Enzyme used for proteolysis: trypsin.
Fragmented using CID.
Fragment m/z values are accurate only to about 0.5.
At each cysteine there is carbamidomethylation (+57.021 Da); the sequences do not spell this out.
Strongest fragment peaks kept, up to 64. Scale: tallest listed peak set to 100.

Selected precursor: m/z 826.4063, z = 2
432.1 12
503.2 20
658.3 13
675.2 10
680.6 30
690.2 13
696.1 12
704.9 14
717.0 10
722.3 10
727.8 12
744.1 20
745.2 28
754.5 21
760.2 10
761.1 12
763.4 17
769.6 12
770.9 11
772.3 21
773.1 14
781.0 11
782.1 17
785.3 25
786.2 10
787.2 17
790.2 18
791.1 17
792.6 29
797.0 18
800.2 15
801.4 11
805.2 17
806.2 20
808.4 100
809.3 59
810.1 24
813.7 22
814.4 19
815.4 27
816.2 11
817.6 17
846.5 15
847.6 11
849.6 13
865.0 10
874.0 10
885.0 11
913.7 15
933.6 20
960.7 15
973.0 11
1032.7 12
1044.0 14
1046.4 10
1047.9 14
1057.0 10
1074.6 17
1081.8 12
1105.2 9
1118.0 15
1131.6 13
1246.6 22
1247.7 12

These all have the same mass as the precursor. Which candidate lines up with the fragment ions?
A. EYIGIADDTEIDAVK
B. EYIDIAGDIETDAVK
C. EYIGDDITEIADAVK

C, which is EYIGDDITEIADAVK. Looking at matched b and y ions, we get 4 for A, 5 for B and 8 for C.

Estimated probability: 99%
Ion assignments: 432.1 (y_4); 503.2 (y_5); 745.2 (y_7); 846.5 (y_8); 1074.6 (y_10); 1246.6 (y_12); 806.2 (b_7); 675.2 (b_6-H2O); 817.6 (precursor-H2O 2+); 1247.7 (y_12 M+1)